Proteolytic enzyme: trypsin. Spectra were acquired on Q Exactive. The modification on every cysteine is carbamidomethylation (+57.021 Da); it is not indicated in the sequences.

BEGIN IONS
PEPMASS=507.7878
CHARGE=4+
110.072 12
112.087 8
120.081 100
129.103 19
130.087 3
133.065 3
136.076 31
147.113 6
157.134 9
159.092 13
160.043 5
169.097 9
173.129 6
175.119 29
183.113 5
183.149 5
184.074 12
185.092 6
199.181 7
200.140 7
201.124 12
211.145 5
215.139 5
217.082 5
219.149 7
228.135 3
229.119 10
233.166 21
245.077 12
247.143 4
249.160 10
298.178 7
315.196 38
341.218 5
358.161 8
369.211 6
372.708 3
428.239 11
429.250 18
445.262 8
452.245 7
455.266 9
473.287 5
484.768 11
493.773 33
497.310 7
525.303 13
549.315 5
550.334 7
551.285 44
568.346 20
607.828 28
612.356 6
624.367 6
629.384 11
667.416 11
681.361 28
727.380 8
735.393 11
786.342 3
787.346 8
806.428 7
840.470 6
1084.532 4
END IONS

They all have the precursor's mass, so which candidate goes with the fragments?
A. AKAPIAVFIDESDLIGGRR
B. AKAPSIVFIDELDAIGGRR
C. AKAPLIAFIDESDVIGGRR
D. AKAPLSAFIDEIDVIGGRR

Best fit: B
Looking at matched b and y ions, we get 4 for A, 17 for B, 4 for C and 5 for D.

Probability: 0.99
Annotation:
mz,ion
175.12,y1
130.09,y3^3+
445.26,y4
629.38,y6
315.20,y6^2+
372.71,y7^2+
429.25,y8^2+
493.77,y9^2+
551.29,y10^2+
607.83,y11^2+
681.36,y12^2+
525.30,y14^3+
200.14,b2
455.27,b5
228.14,b5^2+
568.35,b6
667.42,b7
428.24,y4-NH3
612.36,y6-NH3
727.38,y7-NH3
840.47,y8-NH3
484.77,y9-H2O^2+
1084.53,y10-NH3
183.11,b2-NH3
550.33,b6-H2O
169.10,internal AP
173.13,internal SI-CO
185.09,internal PS
201.12,internal SI
217.08,internal DE-CO
219.15,internal VF-CO
229.12,internal ID
245.08,internal DE
247.14,internal VF
298.18,internal PSI
358.16,internal IDE
369.21,internal APSI
112.09,R-NH3 immonium
120.08,F immonium